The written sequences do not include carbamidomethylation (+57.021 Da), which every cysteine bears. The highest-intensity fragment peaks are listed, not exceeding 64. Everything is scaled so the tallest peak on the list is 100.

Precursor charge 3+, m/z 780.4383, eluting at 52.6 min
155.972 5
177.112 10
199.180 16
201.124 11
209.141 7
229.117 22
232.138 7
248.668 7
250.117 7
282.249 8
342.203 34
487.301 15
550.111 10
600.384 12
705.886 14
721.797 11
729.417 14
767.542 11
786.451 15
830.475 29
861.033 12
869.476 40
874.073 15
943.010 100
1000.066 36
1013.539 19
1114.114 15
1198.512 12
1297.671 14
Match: IDLLFSLIKDHDVTELIAAGR
Posterior probability: 0.99
Molecular formula: C106H175N27O32 | Monoisotopic mass: 2338.2896 Da | Precursor mass error: +1.5 ppm | Explained intensity: 57% | Cleavages seen: 10 of 20 | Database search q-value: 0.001 | Order not shown by the fragments: I1-D2, S6-D12, I17-A19, G20-R21
Peak assignments: 232.14 [y2], 487.30 [y5], 600.38 [y6], 729.42 [y7], 830.48 [y8], 869.48 [y16^2], 943.01 [y17^2], 229.12 [b2], 342.20 [b3], 705.89 [b12^2], 201.12 [a2]

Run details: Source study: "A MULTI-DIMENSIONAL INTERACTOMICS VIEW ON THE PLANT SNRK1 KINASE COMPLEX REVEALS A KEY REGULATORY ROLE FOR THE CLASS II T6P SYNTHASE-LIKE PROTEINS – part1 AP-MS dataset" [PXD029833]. Sample species: Arabidopsis thaliana. Proteins were cut into peptides with trypsin.